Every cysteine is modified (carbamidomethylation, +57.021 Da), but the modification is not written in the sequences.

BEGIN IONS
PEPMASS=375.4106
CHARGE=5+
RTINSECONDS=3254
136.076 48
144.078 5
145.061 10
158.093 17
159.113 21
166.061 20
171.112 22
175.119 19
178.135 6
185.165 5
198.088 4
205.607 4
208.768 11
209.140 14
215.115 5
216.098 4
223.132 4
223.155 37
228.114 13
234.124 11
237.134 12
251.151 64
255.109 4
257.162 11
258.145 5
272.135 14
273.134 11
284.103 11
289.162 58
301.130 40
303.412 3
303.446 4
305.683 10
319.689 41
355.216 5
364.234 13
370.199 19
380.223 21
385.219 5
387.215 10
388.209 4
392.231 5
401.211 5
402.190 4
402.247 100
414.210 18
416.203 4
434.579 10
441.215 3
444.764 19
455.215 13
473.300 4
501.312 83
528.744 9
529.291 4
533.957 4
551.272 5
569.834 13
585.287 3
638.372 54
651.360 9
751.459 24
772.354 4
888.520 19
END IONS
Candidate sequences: {"LGSQSVYHLHIHVLGGR": "99%"}
PTMs: none
Formula: C84H133N27O22
Calculated monoisotopic mass: 1872.0118 Da
Mass error: +2.5 ppm
Matched intensity: 77%
Protein match: HIT domain-containing protein (SPAG8, A0ABI7X428)
Measured neutral mass: 1872.017 Da
Residues whose order the peaks leave open: L1-G2, Q4-V6, H8-L9
Fragment matches: 136.08 = imm(Y), 145.06 = GS internal, 158.09 = y1-NH3, 171.11 = b2, 175.12 = y1, 198.09 = SQ-H2O internal, 209.14 = HV-CO internal, 215.12 = y2-NH3, 216.10 = SQ internal, 223.16 = HL-CO internal, 237.13 = HV internal, 251.15 = HL internal, 258.15 = b3, 272.14 = y3-NH3, 273.13 = YH-CO internal, 289.16 = y3, 301.13 = YH internal, 319.69 = y6 2+, 364.23 = LHI internal, 380.22 = y10 3+, 385.22 = y4-NH3, 388.21 = HLH internal, 402.25 = y4, 414.21 = YHL internal, 434.58 = y11 3+, 444.76 = y8 2+, 501.31 = y5, 551.27 = YHLH internal, 569.83 = y10 2+, 638.37 = y6, 651.36 = y11 2+, 751.46 = y7, 888.52 = y8

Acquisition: Organism(s): Felis catus. Recorded for this sample: material: brain tissue; health: healthy. Proteins were proteolysed with trypsin. Run on Q Exactive HF, fragmented with HCD.